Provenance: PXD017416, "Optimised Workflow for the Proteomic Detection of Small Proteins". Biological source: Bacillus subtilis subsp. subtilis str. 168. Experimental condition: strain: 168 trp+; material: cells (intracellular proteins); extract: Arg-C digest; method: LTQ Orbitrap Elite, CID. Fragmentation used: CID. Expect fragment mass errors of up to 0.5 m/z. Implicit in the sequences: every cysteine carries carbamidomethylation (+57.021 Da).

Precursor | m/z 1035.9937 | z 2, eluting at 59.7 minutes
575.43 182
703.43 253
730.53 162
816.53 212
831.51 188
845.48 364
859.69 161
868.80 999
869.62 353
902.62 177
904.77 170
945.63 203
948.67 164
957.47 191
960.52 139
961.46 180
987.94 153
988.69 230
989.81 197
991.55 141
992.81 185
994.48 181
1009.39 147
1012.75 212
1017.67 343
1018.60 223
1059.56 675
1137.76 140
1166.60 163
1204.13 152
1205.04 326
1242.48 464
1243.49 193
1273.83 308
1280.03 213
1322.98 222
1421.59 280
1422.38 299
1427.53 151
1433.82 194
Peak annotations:
575.43 → y5
703.43 → y6
816.53 → y7
831.51 → y14++
945.63 → y8
994.48 → b8-H2O
1059.56 → y9
1273.83 → y11
1433.82 → y12
Match: FFDDLCTINEIQSLAQ(deam)R, 80%; or FFDDLCTINEIQ(deam)SLAQR, 10%
The doubt is over which residue is modified.
From protein: Uncharacterized protein YerC (yerC, Q7BVT7); Location: 30-46; Protein's organism: Bacillus subtilis